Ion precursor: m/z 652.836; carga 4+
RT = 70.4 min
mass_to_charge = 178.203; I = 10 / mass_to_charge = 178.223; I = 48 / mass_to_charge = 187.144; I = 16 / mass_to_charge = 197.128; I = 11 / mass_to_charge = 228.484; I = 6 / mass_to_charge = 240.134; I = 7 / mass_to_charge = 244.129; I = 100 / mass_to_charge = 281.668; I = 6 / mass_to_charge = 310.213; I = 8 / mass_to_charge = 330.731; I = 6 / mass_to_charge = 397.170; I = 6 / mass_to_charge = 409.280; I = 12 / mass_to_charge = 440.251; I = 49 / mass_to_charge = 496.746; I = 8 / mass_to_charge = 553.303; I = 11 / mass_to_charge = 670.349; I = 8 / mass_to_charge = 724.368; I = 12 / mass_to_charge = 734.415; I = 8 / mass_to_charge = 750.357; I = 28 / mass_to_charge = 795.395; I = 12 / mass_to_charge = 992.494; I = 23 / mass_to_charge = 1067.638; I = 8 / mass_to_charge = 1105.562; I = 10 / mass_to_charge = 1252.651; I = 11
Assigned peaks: b2-NH3 (240.134); int. PPSD (397.170); y7++ (496.746); y8++ (553.303); y10++ (670.349); b7 (724.368); y6 (750.357); b8 (795.395); y7 (992.494); y8 (1105.562); y9 (1252.651)
Putative peptide: KQPPSDAALTM(ox)LSFIK(gg)SNC(cam)TLR (fairly confident, 90%)
Mods: oxidation on M11, a diglycine remnant of ubiquitin on K16 and carbamidomethylation on C19 | Calculated monoisotopic mass: 2607.3149 Da | Share of listed intensity explained: 32% | Bond coverage: 7 of 21 | From protein: E3 ubiquitin-protein ligase RNF213 (RNF213, Q63HN8) | Organism: Homo sapiens | Precursor neutral mass: 2607.315 Da | Residues whose order the peaks leave open: K1-A7, L9-L12, S17-R22

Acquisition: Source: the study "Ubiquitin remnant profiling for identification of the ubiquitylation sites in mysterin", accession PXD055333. Source organism: Homo sapiens. The sample: strain: HEK293T; material: cells; genotype: mysterin wild type overexpression; extract: K-ε-GG ubiquitin remnant peptide enrichment. The digest was prepared with trypsin. Fragmentation: HCD; instrument: Orbitrap Fusion Lumos.